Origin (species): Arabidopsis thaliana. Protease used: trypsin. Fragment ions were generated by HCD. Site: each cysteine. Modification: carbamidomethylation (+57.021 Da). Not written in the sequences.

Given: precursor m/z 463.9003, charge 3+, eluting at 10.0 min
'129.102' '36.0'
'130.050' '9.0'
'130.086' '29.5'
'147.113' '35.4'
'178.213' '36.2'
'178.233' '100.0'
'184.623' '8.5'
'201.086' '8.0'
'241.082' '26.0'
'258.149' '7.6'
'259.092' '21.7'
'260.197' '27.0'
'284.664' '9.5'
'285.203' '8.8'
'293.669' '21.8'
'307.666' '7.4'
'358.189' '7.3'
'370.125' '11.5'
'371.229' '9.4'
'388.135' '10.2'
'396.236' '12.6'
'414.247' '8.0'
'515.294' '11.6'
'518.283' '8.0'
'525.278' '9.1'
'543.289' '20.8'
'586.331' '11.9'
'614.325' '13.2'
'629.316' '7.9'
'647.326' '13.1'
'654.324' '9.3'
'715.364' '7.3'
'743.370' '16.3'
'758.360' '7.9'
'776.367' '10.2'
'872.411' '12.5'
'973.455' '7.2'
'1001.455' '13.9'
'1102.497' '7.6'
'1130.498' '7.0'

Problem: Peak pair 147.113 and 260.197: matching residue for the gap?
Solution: Observed 113.084, residue mass 113.084, matched to leucine or isoleucine (L/I).

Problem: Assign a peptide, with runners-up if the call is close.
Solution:
#1 RKEEAEEEELK (prob. 0.99)

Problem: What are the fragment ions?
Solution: 147.113 y1; 260.197 y2; 518.283 y4; 647.326 y5; 776.367 y6; 285.203 b2; 414.247 b3; 543.289 b4; 614.325 b5; 307.666 b5++; 743.370 b6; 872.411 b7; 1001.455 b8; 1130.498 b9; 129.102 y1-H2O; 130.086 y1-NH3; 371.229 y3-H2O; 629.316 y5-H2O; 758.360 y6-H2O; 396.236 b3-H2O; 525.278 b4-H2O; 515.294 a4; 586.331 a5; 973.455 a8; 1102.497 a9; 201.086 internal EA; 241.082 internal EE-H2O; 259.092 internal EE; 370.125 internal EEE-H2O; 388.135 internal EEE

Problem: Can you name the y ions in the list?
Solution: y1, y2, y4, y5 and y6.